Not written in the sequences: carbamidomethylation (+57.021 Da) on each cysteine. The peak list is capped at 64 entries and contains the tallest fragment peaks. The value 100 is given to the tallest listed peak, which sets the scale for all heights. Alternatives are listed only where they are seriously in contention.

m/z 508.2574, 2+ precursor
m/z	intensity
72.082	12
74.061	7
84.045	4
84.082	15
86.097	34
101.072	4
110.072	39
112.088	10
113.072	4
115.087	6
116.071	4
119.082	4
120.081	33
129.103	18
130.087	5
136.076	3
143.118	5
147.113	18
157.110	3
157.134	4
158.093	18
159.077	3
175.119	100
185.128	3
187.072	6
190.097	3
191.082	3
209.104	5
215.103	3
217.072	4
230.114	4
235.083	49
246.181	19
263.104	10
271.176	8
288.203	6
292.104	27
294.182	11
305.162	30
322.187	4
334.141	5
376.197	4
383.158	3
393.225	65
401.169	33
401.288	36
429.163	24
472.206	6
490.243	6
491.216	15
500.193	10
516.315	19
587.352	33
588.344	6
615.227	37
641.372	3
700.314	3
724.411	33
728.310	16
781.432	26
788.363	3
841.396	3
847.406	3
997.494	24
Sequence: HN(-17.03)GHADLLR, medium
Fragment matches: 175.119 is y1; 235.083 is b2; 110.072 is imm. H; 615.227 is b6; 401.288 is y3; 86.097 is imm. L/I; 724.411 is y6; 587.352 is y5; 401.169 is a4; 292.104 is b3; 781.432 is y7; 429.163 is b4; 516.315 is y4; 158.093 is y1-NH3; 728.310 is b7; 294.182 is y5 2+; 112.088 is imm. R-NH3; 271.176 is y2-NH3; 288.203 is y2; 187.072 is internal AD; 209.104 is internal HA; 217.072 is b2-H2O; 157.110 is y1-H2O; 700.314 is a7; 159.077 is internal AD-CO; 841.396 is b8

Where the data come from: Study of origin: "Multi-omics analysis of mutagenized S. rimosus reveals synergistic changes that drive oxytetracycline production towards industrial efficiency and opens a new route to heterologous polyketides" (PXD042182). The sample was taken from Streptomyces rimosus subsp. rimosus. Experimental condition: material: cells. The sample was digested using trypsin. The mass spectrometer was Q Exactive HF. The peak lists were processed by MaxQuant, which moves fragments of known charge to their 1+ m/z.